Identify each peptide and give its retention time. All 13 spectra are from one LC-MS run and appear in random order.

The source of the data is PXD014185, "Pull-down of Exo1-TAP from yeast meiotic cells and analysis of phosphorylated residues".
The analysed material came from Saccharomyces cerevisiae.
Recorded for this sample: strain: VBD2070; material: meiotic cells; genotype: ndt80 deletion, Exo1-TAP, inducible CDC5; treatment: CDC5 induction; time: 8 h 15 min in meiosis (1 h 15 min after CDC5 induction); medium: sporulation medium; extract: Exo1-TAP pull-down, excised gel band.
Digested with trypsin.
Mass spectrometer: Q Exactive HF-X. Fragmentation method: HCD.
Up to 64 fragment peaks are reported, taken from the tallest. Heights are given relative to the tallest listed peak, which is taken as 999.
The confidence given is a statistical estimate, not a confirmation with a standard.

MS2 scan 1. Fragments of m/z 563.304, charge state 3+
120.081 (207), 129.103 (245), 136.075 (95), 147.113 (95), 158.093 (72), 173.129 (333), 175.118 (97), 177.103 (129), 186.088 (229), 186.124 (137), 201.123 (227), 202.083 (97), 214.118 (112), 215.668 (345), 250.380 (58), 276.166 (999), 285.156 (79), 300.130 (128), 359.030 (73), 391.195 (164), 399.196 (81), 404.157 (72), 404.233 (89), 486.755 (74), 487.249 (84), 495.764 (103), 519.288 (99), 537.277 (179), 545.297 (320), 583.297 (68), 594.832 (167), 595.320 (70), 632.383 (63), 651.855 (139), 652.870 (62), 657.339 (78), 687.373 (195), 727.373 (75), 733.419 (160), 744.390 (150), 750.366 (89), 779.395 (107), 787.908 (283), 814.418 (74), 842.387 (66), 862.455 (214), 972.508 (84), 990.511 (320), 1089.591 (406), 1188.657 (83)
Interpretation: LSNANVVQETLKDTR
Match probability: 0.99
Alternative assignments: none
Peak assignments: y1 175.12; y2 276.17; y3 391.20; y4 519.29; y6 733.42; y7 862.46; y8 990.51; y8^2 495.76; y9 1089.59; y9^2 545.30; y10 1188.66; y10^2 594.83; y11^2 651.86; y12^2 687.37; y13^2 744.39; y14^2 787.91; b2 201.12; y1-NH3 158.09; y8-H2O 972.51; y8-H2O^2 486.76; y8-NH3^2 487.25; y14-NH3^2 779.40; a2 173.13; int. NA 186.09; int. NV-CO 186.12; int. SN 202.08; int. NV 214.12; int. ANV 285.16; int. NAN 300.13; int. NANV 399.20
Retention time: 45.1 min

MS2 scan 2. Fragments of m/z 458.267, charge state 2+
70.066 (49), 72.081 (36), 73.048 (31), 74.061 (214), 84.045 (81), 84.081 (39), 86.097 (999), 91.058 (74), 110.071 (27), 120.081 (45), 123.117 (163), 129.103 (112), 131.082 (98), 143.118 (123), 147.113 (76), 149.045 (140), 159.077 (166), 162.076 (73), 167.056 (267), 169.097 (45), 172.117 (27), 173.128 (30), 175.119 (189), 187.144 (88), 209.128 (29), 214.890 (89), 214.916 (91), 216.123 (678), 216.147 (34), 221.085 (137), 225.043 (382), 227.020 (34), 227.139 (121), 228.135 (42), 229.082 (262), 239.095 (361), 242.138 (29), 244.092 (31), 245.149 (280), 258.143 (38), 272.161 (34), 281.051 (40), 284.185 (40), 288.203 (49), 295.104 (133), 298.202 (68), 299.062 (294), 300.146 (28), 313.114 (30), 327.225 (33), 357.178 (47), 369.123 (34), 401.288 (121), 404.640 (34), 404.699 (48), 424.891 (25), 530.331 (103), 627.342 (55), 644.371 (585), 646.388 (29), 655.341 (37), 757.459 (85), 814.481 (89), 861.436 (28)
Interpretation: TGINEIIR
Match probability: 0.99
Alternative assignments: none
Peak assignments: y1 175.12; y2 288.20; y3 401.29; y4 530.33; y5 644.37; y6 757.46; y7 814.48; b2 159.08; b3 272.16; y5-NH3 627.34; a1 74.06; a2 131.08; int. INE 357.18; imm(E-H2O) 84.05; imm(L/I) 86.10
Retention time: 44.7 min

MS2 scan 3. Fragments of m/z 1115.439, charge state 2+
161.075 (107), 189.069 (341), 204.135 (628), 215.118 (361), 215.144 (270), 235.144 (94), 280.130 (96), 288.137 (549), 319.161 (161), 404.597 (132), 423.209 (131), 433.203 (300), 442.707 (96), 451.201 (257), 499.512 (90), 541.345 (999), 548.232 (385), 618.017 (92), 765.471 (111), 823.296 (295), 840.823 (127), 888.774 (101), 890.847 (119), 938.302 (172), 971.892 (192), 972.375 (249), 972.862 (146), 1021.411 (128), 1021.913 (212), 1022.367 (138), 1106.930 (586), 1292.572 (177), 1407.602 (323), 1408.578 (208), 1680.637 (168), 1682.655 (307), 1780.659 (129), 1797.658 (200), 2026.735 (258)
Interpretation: GMVYVNQNRDDDC(cam)DDNDGK
Match probability: 0.99
Alternative assignments: none
Peak assignments: y2 204.14; y3 319.16; y4 433.20; y5 548.23; y7 823.30; y8 938.30; y14 1680.64; y14^2 840.82; y16^2 971.89; y17^2 1021.41; b2 189.07; b3 288.14; b4 451.20; b11 1292.57; b12 1407.60; b14 1682.66; b15 1797.66; b17 2026.74; b15-NH3 1780.66; a2 161.08; a4 423.21; prec-NH3^2 1106.93; y17^2 iso1 1021.91
Retention time: 29.4 min

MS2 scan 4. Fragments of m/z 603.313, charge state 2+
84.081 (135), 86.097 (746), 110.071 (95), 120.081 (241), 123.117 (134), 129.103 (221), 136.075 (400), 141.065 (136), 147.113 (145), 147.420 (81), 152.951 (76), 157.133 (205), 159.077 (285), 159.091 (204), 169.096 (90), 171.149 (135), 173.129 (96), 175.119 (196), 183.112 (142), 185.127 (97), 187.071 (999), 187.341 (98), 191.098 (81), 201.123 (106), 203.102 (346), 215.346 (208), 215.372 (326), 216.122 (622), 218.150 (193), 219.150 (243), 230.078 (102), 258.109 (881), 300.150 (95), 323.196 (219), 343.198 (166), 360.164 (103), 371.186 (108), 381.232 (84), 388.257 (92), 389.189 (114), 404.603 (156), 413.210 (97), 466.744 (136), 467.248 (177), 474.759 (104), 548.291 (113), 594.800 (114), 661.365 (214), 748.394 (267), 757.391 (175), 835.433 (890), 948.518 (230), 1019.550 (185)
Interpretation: GEALSSLC(cam)GIAK
Match probability: 0.99
Alternative assignments: none
Peak assignments: y1 147.11; y2 218.15; y4 388.26; y5 548.29; y6 661.37; y7 748.39; y8 835.43; y9 948.52; y9^2 474.76; y10 1019.55; b2 187.07; b3 258.11; b4 371.19; y1-H2O 129.10; y2-NH3 201.12; a2 159.08; a4 343.20; prec-NH3^2 594.80; int. AL-CO 157.13; int. AL 185.13; imm(K-NH3) 84.08; imm(L/I) 86.10
Retention time: 50.7 min

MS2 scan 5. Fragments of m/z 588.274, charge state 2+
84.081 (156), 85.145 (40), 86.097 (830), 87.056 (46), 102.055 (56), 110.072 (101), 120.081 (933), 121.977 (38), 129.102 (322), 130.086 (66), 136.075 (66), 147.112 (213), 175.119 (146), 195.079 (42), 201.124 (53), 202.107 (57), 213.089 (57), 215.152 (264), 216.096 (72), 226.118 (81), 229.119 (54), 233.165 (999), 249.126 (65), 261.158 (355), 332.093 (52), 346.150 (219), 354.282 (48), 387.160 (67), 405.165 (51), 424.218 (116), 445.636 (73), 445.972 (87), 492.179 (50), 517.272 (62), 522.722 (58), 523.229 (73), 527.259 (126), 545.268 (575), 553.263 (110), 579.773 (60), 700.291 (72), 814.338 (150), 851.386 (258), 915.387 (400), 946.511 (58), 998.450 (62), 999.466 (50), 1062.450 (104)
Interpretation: LFTNM(ox)EYNK
Match probability: 0.99
Alternative assignments: none
Peak assignments: y1 147.11; y3 424.22; y4 553.26; y5 700.29; y6 814.34; y8 1062.45; b2 261.16; b7 915.39; y1-H2O 129.10; y1-NH3 130.09; y7-CH4SO 851.39; y8-CH4SO 998.45; y8-H2O^2 522.72; a2 233.17; int. TN 216.10; imm(K-NH3) 84.08; imm(L/I) 86.10; imm(N) 87.06; imm(E) 102.06; imm(F) 120.08; imm(Y) 136.08
Retention time: 34.5 min

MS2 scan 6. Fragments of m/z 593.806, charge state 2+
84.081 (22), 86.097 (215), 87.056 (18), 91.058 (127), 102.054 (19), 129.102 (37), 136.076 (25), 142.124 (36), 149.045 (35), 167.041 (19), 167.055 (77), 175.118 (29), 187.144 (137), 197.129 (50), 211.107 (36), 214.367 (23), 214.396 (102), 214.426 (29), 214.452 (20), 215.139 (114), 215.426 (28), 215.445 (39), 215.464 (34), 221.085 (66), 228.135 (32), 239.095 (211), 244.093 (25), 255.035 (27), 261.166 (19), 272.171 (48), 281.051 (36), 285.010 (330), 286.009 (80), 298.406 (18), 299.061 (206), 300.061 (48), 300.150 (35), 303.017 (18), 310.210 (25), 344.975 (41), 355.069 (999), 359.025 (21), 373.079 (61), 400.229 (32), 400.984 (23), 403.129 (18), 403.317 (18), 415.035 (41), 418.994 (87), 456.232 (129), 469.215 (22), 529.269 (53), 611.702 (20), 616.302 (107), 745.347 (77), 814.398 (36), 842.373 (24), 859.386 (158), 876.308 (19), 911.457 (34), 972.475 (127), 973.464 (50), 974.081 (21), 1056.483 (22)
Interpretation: LTLNESEQPR
Match probability: 0.99
Alternative assignments: none
Peak assignments: y1 175.12; y2 272.17; y3 400.23; y4 529.27; y5 616.30; y6 745.35; y7 859.39; y8 972.48; b2 215.14; y7-NH3 842.37; y9-NH3 1056.48; b2-H2O 197.13; b3-H2O 310.21; a2 187.14; imm(L/I) 86.10; imm(N) 87.06; imm(E) 102.05
Retention time: 32.7 min

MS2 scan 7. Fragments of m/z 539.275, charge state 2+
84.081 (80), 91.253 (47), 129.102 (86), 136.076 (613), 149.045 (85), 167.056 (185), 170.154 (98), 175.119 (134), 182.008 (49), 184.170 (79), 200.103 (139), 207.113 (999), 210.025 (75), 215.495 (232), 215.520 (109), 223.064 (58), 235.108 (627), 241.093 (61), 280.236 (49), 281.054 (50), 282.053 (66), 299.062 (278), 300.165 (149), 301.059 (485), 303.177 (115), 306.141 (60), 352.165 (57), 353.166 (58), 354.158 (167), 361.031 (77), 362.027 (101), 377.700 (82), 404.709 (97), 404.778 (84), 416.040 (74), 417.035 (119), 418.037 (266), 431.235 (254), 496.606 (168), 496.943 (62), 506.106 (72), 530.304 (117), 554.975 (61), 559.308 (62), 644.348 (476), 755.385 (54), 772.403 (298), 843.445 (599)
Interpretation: AYAQNVQQR
Match probability: 0.99
Alternative assignments: none
Peak assignments: y1 175.12; y2 303.18; y3 431.24; y4 530.30; y5 644.35; y6 772.40; y7 843.45; b2 235.11; b3 306.14; y6-NH3 755.39; a2 207.11; int. AQ 200.10; imm(Y) 136.08
Retention time: 20.5 min

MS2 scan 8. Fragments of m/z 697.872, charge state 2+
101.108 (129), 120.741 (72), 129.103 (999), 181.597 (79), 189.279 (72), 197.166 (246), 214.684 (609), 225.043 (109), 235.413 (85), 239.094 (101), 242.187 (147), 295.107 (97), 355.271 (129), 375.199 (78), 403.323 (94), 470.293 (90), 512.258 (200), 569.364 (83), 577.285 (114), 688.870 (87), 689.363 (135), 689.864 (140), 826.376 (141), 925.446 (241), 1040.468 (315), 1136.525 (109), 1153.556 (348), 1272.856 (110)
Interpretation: KIIDVNAEHNNK
Match probability: 0.99
Alternative assignments: none
Peak assignments: y3 375.20; y4 512.26; y7 826.38; y8 925.45; y9 1040.47; y10 1153.56; y10^2 577.29; b2 242.19; b3 355.27; b4 470.29; b5 569.36; y1-H2O 129.10; y10-NH3 1136.53; a1 101.11; prec-H2O^2 688.87; prec-NH3^2 689.36; prec-NH3^2 iso1 689.86
Retention time: 22.8 min

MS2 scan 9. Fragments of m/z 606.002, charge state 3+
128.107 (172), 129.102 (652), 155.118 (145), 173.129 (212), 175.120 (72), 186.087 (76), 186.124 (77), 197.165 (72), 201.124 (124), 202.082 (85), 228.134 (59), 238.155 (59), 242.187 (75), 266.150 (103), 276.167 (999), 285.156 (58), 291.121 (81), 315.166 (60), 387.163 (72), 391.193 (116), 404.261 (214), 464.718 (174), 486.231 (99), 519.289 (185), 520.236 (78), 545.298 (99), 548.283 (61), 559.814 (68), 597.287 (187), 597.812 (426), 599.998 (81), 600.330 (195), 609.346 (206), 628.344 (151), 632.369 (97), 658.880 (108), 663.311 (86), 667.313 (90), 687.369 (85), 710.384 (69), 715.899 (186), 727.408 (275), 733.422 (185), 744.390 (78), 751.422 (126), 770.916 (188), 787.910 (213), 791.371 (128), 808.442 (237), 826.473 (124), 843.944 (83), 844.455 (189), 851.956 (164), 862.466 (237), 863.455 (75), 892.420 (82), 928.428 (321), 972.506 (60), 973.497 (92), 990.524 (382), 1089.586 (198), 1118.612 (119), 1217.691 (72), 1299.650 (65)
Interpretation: KLSNANVVQETLKDTR
Match probability: 0.99
Alternative assignments: none
Peak assignments: y1 175.12; y2 276.17; y3 391.19; y4 519.29; y5 632.37; y6 733.42; y7 862.47; y8 990.52; y9 1089.59; y9^2 545.30; y12^2 687.37; y13^2 744.39; y14^2 787.91; y15^2 844.46; b2 242.19; b6 628.34; b7 727.41; b8 826.47; b14^2 770.92; y8-H2O 972.51; y8-NH3 973.50; b7-NH3 710.38; prec-H2O^3 600.00; prec-NH3^3 600.33; int. LS-CO 173.13; int. NA 186.09; int. LS 201.12; int. SN 202.08; int. VQ 228.13; int. ANV 285.16; int. LSN 315.17; int. SNAN 387.16
Retention time: 37.3 min

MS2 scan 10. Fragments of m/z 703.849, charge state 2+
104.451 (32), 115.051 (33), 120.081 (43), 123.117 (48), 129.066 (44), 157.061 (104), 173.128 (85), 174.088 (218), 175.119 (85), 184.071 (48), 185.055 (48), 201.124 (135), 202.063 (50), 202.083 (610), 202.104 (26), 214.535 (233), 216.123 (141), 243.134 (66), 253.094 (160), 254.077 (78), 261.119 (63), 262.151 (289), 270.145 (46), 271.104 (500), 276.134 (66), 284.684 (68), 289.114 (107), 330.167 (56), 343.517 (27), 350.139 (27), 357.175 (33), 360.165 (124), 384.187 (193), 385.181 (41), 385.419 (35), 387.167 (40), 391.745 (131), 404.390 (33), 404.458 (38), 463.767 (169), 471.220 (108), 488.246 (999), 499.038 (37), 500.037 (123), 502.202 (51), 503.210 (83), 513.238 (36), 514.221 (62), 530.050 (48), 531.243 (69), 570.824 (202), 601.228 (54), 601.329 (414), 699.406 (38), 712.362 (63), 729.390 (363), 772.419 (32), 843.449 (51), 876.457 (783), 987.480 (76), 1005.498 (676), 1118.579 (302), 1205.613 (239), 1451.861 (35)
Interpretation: NSSLEFQLPESR
Match probability: 0.99
Alternative assignments: none
Peak assignments: y1 175.12; y2 262.15; y4 488.25; y5 601.33; y6 729.39; y7 876.46; y8 1005.50; y9 1118.58; y10 1205.61; b2 202.08; b3 289.11; b5 531.24; y4-NH3 471.22; y6-NH3 712.36; y8-H2O 987.48; b2-H2O 184.07; b2-NH3 185.06; b3-H2O 271.10; b4-H2O 384.19; a2 174.09; a3 261.12; int. SL-CO 173.13; int. SL 201.12; int. LE 243.13; int. FQ 276.13; int. SLE 330.17; imm(F) 120.08
Retention time: 59.9 min

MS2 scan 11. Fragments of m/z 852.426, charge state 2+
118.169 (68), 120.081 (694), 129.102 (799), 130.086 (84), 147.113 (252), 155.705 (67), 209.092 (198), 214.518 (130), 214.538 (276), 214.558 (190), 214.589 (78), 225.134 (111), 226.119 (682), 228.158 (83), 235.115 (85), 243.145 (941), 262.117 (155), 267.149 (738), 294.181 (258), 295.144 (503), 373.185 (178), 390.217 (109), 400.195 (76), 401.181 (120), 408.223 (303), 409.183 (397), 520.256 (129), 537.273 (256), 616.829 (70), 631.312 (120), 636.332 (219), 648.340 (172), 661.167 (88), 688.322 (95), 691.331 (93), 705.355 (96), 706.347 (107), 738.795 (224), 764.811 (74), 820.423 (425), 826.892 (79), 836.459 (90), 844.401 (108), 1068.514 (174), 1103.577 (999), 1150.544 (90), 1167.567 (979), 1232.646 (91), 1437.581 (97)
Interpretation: FFNKPSM(ox)TVVENFK
Match probability: 0.99
Alternative assignments: none
Peak assignments: y1 147.11; y2 294.18; y3 408.22; y5 636.33; y11^2 648.34; y12^2 705.36; b2 295.14; b3 409.18; b9 1068.51; y1-H2O 129.10; y1-NH3 130.09; y10-CH4SO 1103.58; b4-NH3 520.26; a2 267.15; prec-CH4SO^2 820.42; int. NK 243.15; int. FN 262.12; int. PSM(ox)TVV 631.31; imm(F) 120.08
Retention time: 49.4 min

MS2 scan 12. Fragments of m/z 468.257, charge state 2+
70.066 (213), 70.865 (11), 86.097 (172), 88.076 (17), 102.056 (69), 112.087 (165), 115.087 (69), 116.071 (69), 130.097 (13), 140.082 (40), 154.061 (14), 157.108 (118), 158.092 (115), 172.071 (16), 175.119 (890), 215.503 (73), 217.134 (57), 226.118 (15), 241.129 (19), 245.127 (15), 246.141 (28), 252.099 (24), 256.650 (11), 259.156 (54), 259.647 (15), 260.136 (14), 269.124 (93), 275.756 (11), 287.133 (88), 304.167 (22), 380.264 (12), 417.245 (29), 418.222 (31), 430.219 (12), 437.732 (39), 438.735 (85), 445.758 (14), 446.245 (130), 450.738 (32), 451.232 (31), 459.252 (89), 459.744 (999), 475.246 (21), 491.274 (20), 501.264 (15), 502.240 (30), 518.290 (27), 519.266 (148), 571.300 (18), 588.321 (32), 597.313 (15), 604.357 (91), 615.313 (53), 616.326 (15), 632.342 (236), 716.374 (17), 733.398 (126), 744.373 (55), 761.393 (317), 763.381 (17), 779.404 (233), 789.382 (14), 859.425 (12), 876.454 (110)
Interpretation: RFNTIER
Match probability: 0.98
Alternative assignments: none
Peak assignments: y1 175.12; y2 304.17; y3 417.25; y4 518.29; y4^2 259.65; y6 779.40; b3 418.22; b4 519.27; b4^2 260.14; b5 632.34; b6 761.39; y1-H2O 157.11; y1-NH3 158.09; y2-NH3 287.13; b4-H2O 501.26; b4-NH3 502.24; b6-NH3 744.37; a4 491.27; a5 604.36; a6 733.40; prec-H2O^2 459.25; prec-NH3^2 459.74; imm(L/I) 86.10; imm(E) 102.06; imm(R-NH3) 112.09
Retention time: 23.0 min

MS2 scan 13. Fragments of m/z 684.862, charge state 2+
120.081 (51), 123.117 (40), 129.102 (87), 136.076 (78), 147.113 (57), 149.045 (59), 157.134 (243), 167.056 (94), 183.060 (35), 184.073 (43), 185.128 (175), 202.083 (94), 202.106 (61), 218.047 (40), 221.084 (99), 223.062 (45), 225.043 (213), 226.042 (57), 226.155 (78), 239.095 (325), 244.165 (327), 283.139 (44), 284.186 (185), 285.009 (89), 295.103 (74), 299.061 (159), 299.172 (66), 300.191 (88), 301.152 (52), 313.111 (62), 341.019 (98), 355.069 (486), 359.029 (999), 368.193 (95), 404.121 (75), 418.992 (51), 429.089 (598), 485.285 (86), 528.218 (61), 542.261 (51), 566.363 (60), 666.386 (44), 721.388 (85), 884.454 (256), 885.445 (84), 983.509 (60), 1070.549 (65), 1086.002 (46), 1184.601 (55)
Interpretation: ALNSVYSNYLPK
Match probability: 0.99
Alternative assignments: none
Peak assignments: y1 147.11; y2 244.17; y6 721.39; y7 884.45; y8 983.51; y9 1070.55; y10 1184.60; b2 185.13; b3 299.17; y1-H2O 129.10; y2-H2O 226.16; b4-H2O 368.19; a2 157.13; int. NSV-H2O 283.14; int. NSV 301.15; imm(Y) 136.08
Retention time: 59.5 min